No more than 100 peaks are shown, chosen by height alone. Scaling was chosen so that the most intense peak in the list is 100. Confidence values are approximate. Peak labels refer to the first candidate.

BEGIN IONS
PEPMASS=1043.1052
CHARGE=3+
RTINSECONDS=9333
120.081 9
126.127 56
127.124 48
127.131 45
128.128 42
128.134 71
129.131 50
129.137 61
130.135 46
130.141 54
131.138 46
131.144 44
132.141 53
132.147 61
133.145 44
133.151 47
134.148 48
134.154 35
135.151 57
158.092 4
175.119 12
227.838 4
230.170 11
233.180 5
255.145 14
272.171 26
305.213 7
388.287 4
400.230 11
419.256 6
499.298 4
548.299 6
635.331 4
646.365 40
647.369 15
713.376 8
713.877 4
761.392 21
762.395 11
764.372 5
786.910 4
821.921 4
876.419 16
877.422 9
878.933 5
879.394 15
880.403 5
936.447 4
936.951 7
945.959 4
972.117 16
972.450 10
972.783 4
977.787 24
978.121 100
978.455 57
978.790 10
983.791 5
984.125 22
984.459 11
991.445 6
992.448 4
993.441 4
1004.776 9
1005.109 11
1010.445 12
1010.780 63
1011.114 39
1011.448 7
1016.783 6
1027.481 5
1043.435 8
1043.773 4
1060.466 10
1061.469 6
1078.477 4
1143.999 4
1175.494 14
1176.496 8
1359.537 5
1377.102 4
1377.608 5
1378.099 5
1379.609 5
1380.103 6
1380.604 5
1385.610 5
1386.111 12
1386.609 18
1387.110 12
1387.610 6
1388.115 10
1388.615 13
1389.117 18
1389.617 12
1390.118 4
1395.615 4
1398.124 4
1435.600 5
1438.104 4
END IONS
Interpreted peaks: 175.119 [y1]; 272.171 [y2]; 400.230 [y3]; 499.298 [y4]; 646.365 [y5]; 761.392 [y6]; 876.419 [y7]; 991.445 [y8]; 419.256 [b1]; 548.299 [b2]; 635.331 [b3]; 764.372 [b4]; 879.394 [b5]; 993.441 [b6]; 713.376 [b7++]; 786.910 [b8++]; 158.092 [y1-NH3]; 255.145 [y2-NH3]; 1060.466 [y9-H3PO4]; 1175.494 [y10-H3PO4]; 878.933 [b10-H3PO4++]; 936.447 [b11-H3PO4++]; 1010.445 [parent-H3PO4+++]; 120.081 [imm F]; 305.213 [whole tag]; 126.127 [tag reporter]; 127.124 [tag reporter]; 127.131 [tag reporter]; 128.128 [tag reporter]; 128.134 [tag reporter]; 129.131 [tag reporter]; 129.137 [tag reporter]; 130.135 [tag reporter]; 130.141 [tag reporter]; 131.138 [tag reporter]; 131.144 [tag reporter]; 132.141 [tag reporter]; 132.147 [tag reporter]; 133.145 [tag reporter]; 133.151 [tag reporter]; 134.148 [tag reporter]; 134.154 [tag reporter]; 135.151 [tag reporter]; 647.369 [y5 isotope]; 713.877 [b7++ isotope]; 762.395 [y6 isotope]; 877.422 [y7 isotope]; 880.403 [b5 isotope]; 936.951 [b11-H3PO4++ isotope]; 992.448 [y8 isotope]; 1061.469 [y9-H3PO4 isotope]; 1176.496 [y10-H3PO4 isotope]
Possible peptides:
* (tmtpro)-NESEDNK(tmtpro)FS(ph)DDS(ph)DDDFVQPR [99%]
Modified residues: a TMTpro tag on the N-terminus, a TMTpro tag on K7, phosphorylation on S9 and phosphorylation on S12; Calculated mass: 3126.2990 Da; Precursor mass error: -1.7 ppm; Bond coverage: 16 of 19; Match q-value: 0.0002; Taxon: Homo sapiens; Neutral mass: 3126.294 Da; Residues whose order the peaks leave open: S9-S12

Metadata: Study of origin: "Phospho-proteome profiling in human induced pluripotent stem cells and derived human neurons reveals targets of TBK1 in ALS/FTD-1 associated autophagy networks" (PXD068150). Derived from Homo sapiens. Sample conditions: method: TMTpro 18-plex, Orbitrap HCD MS2. The protein sample was treated with trypsin for digestion. These are HCD spectra.